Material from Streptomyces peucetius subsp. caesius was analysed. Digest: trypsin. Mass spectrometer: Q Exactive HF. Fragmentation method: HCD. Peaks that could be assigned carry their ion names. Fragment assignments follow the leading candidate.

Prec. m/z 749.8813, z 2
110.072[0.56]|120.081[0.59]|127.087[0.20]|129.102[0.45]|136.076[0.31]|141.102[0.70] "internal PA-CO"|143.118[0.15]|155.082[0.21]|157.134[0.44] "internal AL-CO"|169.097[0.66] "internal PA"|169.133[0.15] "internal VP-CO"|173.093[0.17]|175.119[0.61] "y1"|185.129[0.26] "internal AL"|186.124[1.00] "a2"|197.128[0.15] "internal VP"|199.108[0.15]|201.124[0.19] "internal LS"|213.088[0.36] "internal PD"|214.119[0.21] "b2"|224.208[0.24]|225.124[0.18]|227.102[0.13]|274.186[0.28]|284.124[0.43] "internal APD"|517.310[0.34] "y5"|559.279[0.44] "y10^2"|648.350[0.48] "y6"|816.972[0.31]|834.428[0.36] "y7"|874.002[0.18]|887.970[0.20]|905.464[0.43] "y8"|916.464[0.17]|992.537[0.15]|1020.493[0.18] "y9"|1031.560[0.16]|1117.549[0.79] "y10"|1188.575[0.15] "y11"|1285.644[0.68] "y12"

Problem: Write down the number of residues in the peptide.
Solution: 14 residues in total.

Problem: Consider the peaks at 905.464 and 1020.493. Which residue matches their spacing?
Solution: Delta = 115.029; match: aspartate (D) (residue mass 115.027).

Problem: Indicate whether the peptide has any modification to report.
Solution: The answer is no.

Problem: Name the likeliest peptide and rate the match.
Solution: NVPAPDAWMAALSR (99%)

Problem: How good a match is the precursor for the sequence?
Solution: The mass error is +5.5 ppm, as the calculated m/z is 749.8772.